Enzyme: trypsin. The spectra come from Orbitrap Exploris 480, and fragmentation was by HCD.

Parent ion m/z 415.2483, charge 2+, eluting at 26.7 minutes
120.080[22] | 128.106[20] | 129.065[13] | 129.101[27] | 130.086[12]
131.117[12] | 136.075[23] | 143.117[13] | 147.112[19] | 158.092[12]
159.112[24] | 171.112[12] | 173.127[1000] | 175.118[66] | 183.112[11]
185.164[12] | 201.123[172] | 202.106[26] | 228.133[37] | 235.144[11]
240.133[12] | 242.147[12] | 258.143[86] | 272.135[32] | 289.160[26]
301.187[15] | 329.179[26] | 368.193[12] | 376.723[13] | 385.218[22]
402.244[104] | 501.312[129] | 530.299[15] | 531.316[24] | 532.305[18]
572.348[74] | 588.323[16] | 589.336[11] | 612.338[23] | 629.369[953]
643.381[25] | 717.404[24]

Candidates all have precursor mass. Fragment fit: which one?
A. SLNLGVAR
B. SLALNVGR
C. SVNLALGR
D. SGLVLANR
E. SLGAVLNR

Choice E (SLGAVLNR).

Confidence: 99%
What each peak is: 129.065 GA internal; 143.117 LG-CO internal; 158.092 y(1)-NH3; 171.112 LG internal; 173.127 a(2); 175.118 y(1); 183.112 b(2)-H2O; 201.123 b(2); 228.133 LN internal; 240.133 b(3)-H2O; 242.147 LGA internal; 258.143 b(3); 272.135 y(2)-NH3; 289.160 y(2); 301.187 a(4); 329.179 b(4); 385.218 y(3)-NH3; 402.244 y(3); 501.312 y(4); 572.348 y(5); 612.338 y(6)-NH3; 629.369 y(6)